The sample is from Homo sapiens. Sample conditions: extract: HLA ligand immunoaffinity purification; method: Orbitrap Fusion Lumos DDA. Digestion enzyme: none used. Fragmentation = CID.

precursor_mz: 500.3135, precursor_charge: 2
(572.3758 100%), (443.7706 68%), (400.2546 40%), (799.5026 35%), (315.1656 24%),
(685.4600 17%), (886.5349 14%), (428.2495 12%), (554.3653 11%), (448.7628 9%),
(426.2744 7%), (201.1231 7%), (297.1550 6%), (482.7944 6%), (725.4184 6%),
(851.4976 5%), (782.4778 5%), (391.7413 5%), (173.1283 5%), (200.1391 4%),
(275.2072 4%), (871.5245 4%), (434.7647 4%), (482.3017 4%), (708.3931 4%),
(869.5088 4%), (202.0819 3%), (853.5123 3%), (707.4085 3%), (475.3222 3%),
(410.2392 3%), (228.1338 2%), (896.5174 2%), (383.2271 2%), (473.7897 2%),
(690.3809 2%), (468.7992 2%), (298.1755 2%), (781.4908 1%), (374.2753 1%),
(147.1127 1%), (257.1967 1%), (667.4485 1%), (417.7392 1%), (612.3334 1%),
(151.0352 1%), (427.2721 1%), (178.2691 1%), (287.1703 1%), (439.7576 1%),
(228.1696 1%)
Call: ISNLPTVKK, almost certain
PTMs: none
Elemental formula: C45H82N12O13
Monoisotopic mass: 998.6124 Da
Error: +0.0 ppm
Share of listed intensity explained: 89%
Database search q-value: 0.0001
Assignments: 147.11 y1, 275.21 y2, 374.28 y3, 475.32 y4, 572.38 y5, 685.46 y6, 799.50 y7, 400.25 y7++, 886.53 y8, 443.77 y8++, 201.12 b2, 315.17 b3, 428.25 b4, 725.42 b7, 853.51 b8, 257.20 y2-H2O, 554.37 y5-H2O, 667.45 y6-H2O, 781.49 y7-H2O, 782.48 y7-NH3, 391.74 y7-NH3++, 869.51 y8-NH3, 434.76 y8-H2O++, 297.16 b3-H2O, 410.24 b4-H2O, 707.41 b7-H2O, 708.39 b7-NH3, 173.13 a2, 287.17 a3, 200.14 internal NL-CO, 202.08 internal SN, 228.13 internal NL, 228.17 internal VK, 298.18 internal PTV